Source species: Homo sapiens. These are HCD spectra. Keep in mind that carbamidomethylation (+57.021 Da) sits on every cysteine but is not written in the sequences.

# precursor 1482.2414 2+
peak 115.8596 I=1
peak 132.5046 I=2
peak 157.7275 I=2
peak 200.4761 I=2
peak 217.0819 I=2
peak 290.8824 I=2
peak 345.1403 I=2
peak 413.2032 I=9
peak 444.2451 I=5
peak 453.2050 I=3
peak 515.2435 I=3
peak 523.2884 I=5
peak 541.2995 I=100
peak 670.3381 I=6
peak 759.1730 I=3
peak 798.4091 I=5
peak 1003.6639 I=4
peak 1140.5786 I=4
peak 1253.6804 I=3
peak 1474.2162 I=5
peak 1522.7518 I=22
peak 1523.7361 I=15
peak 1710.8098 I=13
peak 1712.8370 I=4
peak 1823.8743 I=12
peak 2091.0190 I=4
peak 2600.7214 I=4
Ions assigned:
444.2451	y4
541.2995	y5
670.3381	y6
798.4091	y7
1522.7518	y13
1710.8098	y15
1823.8743	y16
2091.0190	y19
515.2435	b5
1140.5786	b12
1253.6804	b13
523.2884	y5-H2O
217.0819	int. SE
345.1403	int. SEQ
Interpretation: GLSEQLTSGPGLLGMPEQQELQEPPEAK
Confidence: 0.90
Mods: none; Elemental formula: C127H207N33O46S; Precursor mass error: +3.0 ppm; Intensity explained: 77%; Backbone bonds with an ion: 9 of 27; Source protein: P2X purinoceptor 5 (P2RX5, Q93086); Position in protein: 394-421; Order taken from the database: G1-Q5, L6-G9, P10-L12, G14-M15, P16-L21, P25-K28